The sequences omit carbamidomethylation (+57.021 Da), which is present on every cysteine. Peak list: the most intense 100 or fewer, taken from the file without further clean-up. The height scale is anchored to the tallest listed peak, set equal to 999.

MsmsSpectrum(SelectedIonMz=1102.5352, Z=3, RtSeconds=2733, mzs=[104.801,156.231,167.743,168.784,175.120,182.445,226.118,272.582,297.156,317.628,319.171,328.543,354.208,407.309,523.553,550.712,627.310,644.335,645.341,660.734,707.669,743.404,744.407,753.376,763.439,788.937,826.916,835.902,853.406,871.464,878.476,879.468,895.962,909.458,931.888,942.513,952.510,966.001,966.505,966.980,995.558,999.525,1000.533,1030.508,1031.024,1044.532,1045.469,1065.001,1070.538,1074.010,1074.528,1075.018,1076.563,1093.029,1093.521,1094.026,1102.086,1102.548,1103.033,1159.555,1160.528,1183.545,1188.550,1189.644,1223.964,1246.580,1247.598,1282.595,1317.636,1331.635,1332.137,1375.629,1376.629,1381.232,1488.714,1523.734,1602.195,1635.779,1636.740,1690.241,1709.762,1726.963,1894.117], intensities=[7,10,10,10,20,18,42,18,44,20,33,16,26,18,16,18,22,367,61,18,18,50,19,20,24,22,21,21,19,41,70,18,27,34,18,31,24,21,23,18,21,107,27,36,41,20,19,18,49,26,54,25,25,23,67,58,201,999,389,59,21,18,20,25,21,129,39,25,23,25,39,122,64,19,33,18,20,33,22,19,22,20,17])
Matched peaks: y1 175.120, b2 226.118, b3 297.156, y3 319.171, y6-17 627.310, y6 644.335, y6 isotope 645.341, y7 743.404, y7 isotope 744.407, b14-18(2+) 753.376, b7 763.439, b15-18(2+) 826.916, b15(2+) 835.902, y8 871.464, b8 878.476, b16(2+) 909.458, y9 942.513, b17(2+) 966.001, b17(2+) isotope 966.505, y10 999.525, y10 isotope 1000.533, b18(2+) 1030.508, b19-18(2+) 1065.001, b19(2+) 1074.010, b10 1076.563, y11 1159.555, b11 1189.644, y12 1246.580, b24(2+) 1331.635, b24(2+) isotope 1332.137, y13 1375.629, y13 isotope 1376.629, y14 1488.714, b14 1523.734, y15 1635.779
Top candidate: PQAPQKLDPTLSSCFFIESCGAQVPVEGSR 0.99
Modified residues: only the fixed ones
Matched intensity: 40%
Bonds covered: 19 of 29
Precursor neutral mass: 3304.584 Da
Stretches of unproven order: P1-Q2, P4-L7, P9-T10, S12-C14, P25-E27, G28-S29

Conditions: Sample details: run type: standard. Note that fragmentation was by HCD. Sample: chemically synthesised peptides.